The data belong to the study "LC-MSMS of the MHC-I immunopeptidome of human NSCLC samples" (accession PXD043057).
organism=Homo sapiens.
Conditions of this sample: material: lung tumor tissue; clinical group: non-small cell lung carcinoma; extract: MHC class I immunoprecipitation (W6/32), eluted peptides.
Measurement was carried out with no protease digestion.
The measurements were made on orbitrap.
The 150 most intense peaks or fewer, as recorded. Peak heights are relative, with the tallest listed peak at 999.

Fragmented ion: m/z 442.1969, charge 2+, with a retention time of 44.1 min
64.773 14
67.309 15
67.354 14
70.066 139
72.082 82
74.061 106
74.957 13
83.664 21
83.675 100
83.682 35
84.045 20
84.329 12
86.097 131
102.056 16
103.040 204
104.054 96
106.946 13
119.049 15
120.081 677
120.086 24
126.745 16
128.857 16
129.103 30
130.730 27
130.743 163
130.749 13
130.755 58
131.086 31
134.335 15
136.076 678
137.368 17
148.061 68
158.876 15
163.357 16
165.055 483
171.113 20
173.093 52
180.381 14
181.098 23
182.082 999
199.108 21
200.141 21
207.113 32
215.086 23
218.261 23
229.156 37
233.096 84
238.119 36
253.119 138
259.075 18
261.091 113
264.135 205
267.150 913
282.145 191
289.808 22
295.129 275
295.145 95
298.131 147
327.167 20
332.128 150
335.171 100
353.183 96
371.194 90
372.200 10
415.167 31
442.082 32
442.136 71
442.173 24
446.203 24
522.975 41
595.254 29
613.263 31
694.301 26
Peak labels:
  70.066 immonium P
  74.061 immonium T
  84.045 immonium E-H2O
  102.056 immonium E
  104.054 immonium M
  136.076 immonium Y
  182.082 y1
  233.096 a2
  253.119 y2
  261.091 b2
  332.128 b3
  371.194 int(APTT)
  372.200 int(APTT) 13C
  613.263 b6-H2O
Match: MEAPTTAY 80%
Measured neutral mass: 882.379 Da